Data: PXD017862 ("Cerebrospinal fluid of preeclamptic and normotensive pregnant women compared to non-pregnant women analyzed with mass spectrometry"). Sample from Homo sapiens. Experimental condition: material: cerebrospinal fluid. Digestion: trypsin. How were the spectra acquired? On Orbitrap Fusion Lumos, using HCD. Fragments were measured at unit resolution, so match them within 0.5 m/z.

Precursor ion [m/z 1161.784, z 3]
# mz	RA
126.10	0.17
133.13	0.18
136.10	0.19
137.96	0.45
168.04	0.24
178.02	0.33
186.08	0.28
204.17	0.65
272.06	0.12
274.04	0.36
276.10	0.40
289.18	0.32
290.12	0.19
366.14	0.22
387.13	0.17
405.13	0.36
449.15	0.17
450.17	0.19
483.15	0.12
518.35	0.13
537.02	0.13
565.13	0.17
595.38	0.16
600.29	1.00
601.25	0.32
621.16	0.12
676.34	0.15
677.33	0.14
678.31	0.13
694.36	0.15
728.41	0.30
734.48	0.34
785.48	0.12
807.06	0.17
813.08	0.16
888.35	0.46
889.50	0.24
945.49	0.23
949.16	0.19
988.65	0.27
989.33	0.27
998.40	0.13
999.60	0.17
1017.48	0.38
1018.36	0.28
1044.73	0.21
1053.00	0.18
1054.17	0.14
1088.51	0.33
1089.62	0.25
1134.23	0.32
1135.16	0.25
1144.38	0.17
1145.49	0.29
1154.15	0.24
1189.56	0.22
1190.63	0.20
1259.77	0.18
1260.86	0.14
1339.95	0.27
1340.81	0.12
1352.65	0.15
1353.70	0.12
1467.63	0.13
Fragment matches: 276.10 (y2 +TR), 600.29 (y5 +PQV), 728.41 (y6 +K), 888.35 (y7 +C[+57.0215]), 1017.48 (y8 +E), 1088.51 (y9 +A), 1189.56 (y10 +T), 595.38 (y10^2), 1352.65 (y11 +Y), 1467.63 (y12 +D), 734.48 (y12^2), 988.65 (y16^2), 1134.23 (y18^2 +YQ), 450.17 (b3 +C[+57.0215]Q[+0.9840]C[+57.0215]), 565.13 (b4 +D), 272.06 (b2-H2O), 949.16 (b7-H2O or b14-H2O^2), 136.10 (imm Y), 601.25 (y5 13C), 889.50 (y7 13C), 1018.36 (y8 13C), 1089.62 (y9 13C), 1190.63 (y10 13C), 1353.70 (y11 13C)
Best hit: C[+57.0215]Q[+0.9840]C[+57.0215]DELC[+57.0215]SYYQSC[+57.0215]C[+57.0215]TDYTAEC[+57.0215]KPQVTR (fairly high)
Modified residues: carbamidomethylation on C1, deamidation on Q2, carbamidomethylation on C3, carbamidomethylation on C7, carbamidomethylation on C13, carbamidomethylation on C14 and carbamidomethylation on C21; Chemical formula: C139H211N39O54S6; Backbone bonds with an ion: 13 of 26; Precursor neutral mass: 3482.330 Da; Order not fixed by the main ion series: C1-C3, E5-Y9, Y10-Q11, S12-T15, P23-V25, T26-R27